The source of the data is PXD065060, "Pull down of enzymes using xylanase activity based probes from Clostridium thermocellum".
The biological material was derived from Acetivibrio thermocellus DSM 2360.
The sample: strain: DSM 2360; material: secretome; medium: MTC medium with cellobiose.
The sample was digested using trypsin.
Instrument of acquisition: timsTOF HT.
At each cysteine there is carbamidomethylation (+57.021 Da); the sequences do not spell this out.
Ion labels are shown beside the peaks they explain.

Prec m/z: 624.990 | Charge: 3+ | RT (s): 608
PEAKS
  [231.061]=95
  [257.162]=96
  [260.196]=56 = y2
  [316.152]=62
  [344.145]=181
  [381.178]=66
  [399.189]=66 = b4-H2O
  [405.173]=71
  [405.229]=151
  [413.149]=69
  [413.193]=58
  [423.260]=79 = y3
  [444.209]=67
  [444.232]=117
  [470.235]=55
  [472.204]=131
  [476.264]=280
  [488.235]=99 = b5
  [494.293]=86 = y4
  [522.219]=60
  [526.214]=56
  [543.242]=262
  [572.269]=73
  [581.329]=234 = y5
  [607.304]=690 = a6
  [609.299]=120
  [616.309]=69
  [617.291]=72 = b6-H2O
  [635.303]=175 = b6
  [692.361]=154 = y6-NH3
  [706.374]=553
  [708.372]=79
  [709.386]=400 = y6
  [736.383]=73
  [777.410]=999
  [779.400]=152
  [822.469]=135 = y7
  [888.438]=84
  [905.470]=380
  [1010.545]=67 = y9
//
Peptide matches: {"IDTSAFVESTLQSAYIK": 0.99}
Mods: none
Calculated mass: 1871.9517 Da
Explained intensity: 34%
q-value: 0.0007
Taxon: Acetivibrio thermocellus
Observed mass: 1871.948 Da
Residues the ladder does not order: I1-A5, V7-E8, S9-T10, I16-K17